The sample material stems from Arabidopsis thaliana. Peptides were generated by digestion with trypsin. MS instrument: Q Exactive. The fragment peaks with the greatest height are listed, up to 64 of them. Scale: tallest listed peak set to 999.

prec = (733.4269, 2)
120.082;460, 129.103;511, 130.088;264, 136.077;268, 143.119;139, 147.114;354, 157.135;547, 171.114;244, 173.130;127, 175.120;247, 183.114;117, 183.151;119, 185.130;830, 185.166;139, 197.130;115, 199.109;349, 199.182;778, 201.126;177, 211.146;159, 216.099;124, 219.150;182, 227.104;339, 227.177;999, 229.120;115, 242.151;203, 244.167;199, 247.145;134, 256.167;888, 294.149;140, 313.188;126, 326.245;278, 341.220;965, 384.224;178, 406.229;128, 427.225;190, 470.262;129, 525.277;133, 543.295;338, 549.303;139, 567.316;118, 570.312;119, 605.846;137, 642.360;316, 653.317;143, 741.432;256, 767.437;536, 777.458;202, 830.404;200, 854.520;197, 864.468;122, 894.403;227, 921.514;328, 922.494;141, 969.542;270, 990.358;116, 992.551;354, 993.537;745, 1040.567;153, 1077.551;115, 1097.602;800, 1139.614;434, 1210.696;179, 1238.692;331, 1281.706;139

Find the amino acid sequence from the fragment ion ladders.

With a charge of 2+, the precursor at m/z 733.4269 amounts to 1464.839 Da as a neutral molecule.

y series from the C-terminal end, starting value H2O + H+ (19.018):
y1 147.114: +128.096 = K
y(n) 406.229: +259.115 = perhaps C(+57.02) + V, or M + Q (order unknown)
y(n) 543.295: +137.066 = H
y(n) 642.360: +99.065 = V
y(n) 741.432: +99.072 = V
y(n) 854.520: +113.088 = L/I
y(n) 969.542: +115.022 = D
y(n) 1040.567: +71.025 = A
y(n) 1097.602: +57.035 = G
y(n) 1210.696: +113.094 = L/I
Intact peptide (MH+) less the final y ion: 255.15 = perhaps R + V (order unknown)

From a start of one proton (1.007), the b ions read from the N-terminal end:
b2 185.130: +184.123 = perhaps A + L/I (order unknown)
b3 256.167: +71.037 = A

Combined: <184.123>ALGADLVVH<259.115>K. These steps give only the mass of each gap. Mass does not tell L from I, so L stands for either.

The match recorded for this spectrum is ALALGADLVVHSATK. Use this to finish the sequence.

Gap 184.123 -> AL (184.121)
Gap 259.115 -> SAT (259.117)
Whole peptide: calculated 1464.830 Da, measured 1464.839.

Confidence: 0.99
Fragment matches:
y1-H2O	129.103
y1-NH3	130.088
y1	147.114
a2	157.135
b2	185.130
ALG internal	242.151
b3	256.167
ALGA internal	313.188
y4	406.229
y5-H2O	525.277
y5	543.295
y11²⁺	549.303
y12²⁺	605.846
y6	642.360
y7	741.432
y8	854.520
y9	969.542
y10	1040.567
y11	1097.602
y12	1210.696
y13	1281.706